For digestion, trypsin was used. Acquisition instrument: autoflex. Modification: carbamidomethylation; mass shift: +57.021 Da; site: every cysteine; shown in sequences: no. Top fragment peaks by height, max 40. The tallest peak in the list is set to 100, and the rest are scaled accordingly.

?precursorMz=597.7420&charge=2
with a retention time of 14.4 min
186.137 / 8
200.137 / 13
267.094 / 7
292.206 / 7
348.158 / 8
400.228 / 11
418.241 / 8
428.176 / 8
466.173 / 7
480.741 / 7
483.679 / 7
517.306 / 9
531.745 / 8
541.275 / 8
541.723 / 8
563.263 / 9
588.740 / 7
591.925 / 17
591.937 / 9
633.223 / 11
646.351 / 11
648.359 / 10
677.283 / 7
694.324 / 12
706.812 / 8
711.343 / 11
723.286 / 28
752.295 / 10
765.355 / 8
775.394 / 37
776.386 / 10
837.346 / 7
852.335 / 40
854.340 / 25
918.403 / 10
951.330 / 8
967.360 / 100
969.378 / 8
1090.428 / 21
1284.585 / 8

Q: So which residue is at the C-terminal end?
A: It is arginine (R).

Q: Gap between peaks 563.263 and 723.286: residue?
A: The separation is 160.023, consistent with cysteine (C) with carbamidomethylation at residue mass 160.031.

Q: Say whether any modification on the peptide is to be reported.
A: No, nothing to report.

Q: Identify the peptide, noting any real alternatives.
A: NLDECEVCR (confidence 0.99)

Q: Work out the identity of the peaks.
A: y7 = 967.360; y6 = 852.335; y5 = 723.286; a2 = 200.137; y4 = 563.263; precursor-H2O^2 = 588.740